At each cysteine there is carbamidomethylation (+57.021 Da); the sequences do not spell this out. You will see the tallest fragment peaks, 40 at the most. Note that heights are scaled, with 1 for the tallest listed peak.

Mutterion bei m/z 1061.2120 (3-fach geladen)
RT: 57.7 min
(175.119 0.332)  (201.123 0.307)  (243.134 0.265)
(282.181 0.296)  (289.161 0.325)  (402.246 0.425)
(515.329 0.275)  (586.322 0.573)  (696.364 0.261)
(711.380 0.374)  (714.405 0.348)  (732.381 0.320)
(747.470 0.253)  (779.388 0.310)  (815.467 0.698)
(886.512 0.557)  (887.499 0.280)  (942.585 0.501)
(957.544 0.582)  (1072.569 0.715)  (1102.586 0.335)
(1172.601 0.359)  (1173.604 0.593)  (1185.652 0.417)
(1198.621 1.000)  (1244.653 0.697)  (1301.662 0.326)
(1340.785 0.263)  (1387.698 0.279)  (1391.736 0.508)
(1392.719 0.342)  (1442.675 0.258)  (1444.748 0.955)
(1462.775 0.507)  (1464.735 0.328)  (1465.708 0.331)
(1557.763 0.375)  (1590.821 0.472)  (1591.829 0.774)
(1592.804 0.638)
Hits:
1. LELAQYREVAAFAQFGSDLDAATQALLNR, 99%
Chemical formula: C141H221N39O45 | Precursor error: -1.9 ppm | Explained intensity: 56% | Bonds covered: 18 of 28 | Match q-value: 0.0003 | From protein: ATP synthase subunit alpha (atp1, Q5M9V4) | Position in protein: 395-423 | Order not fixed by the main ion series: L1-E2, L3-V9, S17-D18, T23-A25
Identified fragments: y1 (175.119), y2 (289.161), y3 (402.246), y4 (515.329), y7 (815.467), y8 (886.512), y9 (957.544), y10 (1072.569), y11 (1185.652), y13 (1387.698), y14 (1444.748), y15 (1591.829), b2 (243.134), b9 (1102.586), b10 (1173.604), b11 (1244.653), b12 (1391.736), b12²⁺ (696.364), b13 (1462.775), b14 (1590.821)

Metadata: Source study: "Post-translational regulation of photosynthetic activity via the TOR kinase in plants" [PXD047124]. The sample derives from Nicotiana benthamiana. Protease for the digest: trypsin. Run on Q Exactive, fragmented with HCD.